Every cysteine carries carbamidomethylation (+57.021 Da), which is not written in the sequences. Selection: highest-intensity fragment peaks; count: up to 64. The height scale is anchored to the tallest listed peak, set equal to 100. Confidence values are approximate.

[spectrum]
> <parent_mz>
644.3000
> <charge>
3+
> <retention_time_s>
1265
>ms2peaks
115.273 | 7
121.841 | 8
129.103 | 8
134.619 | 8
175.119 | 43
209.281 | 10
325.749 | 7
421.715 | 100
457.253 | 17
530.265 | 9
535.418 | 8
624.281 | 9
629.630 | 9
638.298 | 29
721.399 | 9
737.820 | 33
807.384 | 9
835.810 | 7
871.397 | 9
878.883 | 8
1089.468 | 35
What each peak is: 175.12: y1, 421.72: y7^2, 737.82: y12^2, 457.25: b4, 1089.47: b9, 624.28: b11^2, 878.88: b15^2, 530.27: y4-NH3, 871.40: y14-NH3^2, 638.30: p-H2O^3
Likeliest peptide: ATQRPPYCDGTHRSER (90%)
PTMs: only the fixed ones | Molecular formula: C78H123N29O27S | Cleavages seen: 4 of 15 | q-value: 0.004 | Stretches of unproven order: A1-R4, P5-D9, G10-T11, H12-E15

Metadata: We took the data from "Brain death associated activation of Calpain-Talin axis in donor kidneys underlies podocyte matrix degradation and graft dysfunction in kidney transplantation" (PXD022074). Taxon: Homo sapiens. Conditions of this sample: run type: fraction series; material: kidney cortex biopsy, pooled; fraction: gel slice 23. The peptides come from proteins digested with trypsin. The instrument was Q Exactive HF.